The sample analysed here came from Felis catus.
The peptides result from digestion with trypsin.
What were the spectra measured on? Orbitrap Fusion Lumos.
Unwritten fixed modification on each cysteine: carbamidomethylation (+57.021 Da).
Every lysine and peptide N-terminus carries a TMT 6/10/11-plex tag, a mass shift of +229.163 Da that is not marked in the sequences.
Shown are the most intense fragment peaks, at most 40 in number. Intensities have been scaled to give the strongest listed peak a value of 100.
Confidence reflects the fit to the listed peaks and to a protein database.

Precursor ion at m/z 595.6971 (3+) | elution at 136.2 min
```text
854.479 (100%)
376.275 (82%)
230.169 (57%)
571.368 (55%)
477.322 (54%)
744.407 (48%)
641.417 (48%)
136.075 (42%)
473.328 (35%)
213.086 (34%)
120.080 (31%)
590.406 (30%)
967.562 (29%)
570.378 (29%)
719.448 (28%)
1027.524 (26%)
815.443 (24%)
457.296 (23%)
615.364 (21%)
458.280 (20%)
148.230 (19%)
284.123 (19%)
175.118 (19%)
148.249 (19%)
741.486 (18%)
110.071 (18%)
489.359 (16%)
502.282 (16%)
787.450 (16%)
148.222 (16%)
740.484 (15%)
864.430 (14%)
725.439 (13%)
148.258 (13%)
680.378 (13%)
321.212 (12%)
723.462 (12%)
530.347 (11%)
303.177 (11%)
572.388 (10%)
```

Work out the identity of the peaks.
230.169 → intact tag
284.123 → int. PGE
376.275 → y1
457.296 → y6-18(2+)
458.280 → b2
477.322 → y2
571.368 → b3
590.406 → y3
719.448 → y4
725.439 → b5
854.479 → b6
967.562 → b7

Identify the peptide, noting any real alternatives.
EVLPGEIVEITK (0.99)

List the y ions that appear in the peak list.
y1, y2, y3 and y4.

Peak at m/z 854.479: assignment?
The signal at m/z 854.479 is annotated b6: the first 6 residues (EVLPGE), charge 1+.

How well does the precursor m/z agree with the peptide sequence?
m/z calculated: 595.6973. Resulting error: -0.4 ppm.